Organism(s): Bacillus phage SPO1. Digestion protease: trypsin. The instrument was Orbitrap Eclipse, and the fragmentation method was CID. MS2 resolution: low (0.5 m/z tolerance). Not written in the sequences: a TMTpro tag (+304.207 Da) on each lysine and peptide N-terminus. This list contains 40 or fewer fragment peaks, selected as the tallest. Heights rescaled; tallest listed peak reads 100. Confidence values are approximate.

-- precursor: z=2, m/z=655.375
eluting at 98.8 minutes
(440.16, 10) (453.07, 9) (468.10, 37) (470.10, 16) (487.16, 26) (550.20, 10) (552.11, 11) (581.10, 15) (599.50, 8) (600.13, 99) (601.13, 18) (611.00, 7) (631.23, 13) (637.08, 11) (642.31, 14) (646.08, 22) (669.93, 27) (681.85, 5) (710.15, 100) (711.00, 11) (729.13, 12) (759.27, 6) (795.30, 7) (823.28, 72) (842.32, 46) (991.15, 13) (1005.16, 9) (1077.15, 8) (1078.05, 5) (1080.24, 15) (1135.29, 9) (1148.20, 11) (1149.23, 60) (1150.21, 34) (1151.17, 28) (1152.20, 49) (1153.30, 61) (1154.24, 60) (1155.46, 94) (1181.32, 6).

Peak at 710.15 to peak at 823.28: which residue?
For a gap of 113.13, the match is leucine or isoleucine (L/I), with residue mass 113.08.

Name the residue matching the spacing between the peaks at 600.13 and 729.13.
Between the peaks lies a gap of 129.00, matching glutamate (E), for which the residue mass is 129.04.

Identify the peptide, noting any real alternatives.
YLELPAGSR [99%]

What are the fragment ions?
b3 710.15
y6 600.13
b4 823.28
y8 842.32
b1 468.10
y5 487.16
parent-H2O++ 646.08
y6 M+1 601.13
y5-NH3 470.10
b2 581.10
b6 991.15
y7 729.13
b3 M+1 711.00
a1 440.16
b8 1135.29
a4 795.30

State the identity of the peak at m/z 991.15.
m/z 991.15: b6, the first 6 residues (YLELPA), charge 1+.

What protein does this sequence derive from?
DNA polymerase (31, P30314), residues 200 to 208.

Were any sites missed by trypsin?
It has none.

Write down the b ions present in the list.
b1, b2, b3, b4, b6 and b8.